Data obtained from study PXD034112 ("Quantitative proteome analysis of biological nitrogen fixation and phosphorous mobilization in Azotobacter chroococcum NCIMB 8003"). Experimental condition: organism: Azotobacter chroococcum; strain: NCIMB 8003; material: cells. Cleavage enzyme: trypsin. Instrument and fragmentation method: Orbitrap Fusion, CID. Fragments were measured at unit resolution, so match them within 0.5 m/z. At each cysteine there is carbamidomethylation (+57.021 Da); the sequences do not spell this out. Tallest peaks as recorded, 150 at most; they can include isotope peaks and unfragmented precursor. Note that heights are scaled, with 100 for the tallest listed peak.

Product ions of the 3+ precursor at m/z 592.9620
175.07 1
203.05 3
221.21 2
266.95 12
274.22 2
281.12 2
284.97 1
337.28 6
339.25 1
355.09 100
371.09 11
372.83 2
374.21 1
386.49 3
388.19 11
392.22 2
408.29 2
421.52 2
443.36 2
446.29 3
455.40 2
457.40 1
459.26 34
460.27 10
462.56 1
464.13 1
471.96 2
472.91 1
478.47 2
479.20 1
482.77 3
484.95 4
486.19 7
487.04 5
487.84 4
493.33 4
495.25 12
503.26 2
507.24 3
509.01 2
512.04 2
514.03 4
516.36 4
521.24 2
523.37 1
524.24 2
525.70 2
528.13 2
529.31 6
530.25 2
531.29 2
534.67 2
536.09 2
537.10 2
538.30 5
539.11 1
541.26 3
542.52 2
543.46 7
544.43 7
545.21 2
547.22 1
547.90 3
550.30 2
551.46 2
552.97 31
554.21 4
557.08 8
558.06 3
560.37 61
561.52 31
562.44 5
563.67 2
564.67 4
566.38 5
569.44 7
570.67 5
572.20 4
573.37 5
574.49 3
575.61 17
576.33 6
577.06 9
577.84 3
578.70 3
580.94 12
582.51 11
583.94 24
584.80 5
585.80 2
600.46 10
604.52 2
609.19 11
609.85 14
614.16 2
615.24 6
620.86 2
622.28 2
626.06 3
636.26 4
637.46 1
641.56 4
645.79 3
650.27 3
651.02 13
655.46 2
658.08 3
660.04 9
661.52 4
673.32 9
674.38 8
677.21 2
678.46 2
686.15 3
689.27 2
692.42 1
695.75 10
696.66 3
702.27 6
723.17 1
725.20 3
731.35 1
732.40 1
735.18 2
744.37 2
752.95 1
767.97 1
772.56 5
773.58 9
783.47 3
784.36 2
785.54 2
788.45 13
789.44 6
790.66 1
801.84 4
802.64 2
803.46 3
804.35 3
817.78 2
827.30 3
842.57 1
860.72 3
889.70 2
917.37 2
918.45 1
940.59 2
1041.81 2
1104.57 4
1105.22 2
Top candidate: GATRGDGSTGEDITANVR - 0.99
PTMs: none
Formula: C69H117N25O30
Calculated mass: 1775.8398 Da
Share of listed intensity explained: 30%
Bonds covered: 8 of 17
Measured neutral mass: 1775.864 Da
Order not shown by the fragments: G1-G7, T9-E11, N16-V17
Peak identities: y5+ at 560.37 | y4+ at 459.26 | b12++ at 552.97 | y7+ at 788.45 | b14-H2O++ at 651.02 | b11++ at 495.25 | y3+ at 388.19 | b13++ at 609.19 | y4+ isotope at 460.27 | b13-H2O++ at 600.46 | b14++ at 660.04 | y6+ at 673.32 | y7+ isotope at 789.44 | b7+ at 615.24 | b8+ at 702.27 | y10++ at 538.30 | b17++ at 801.84 | b6-NH3+ at 541.26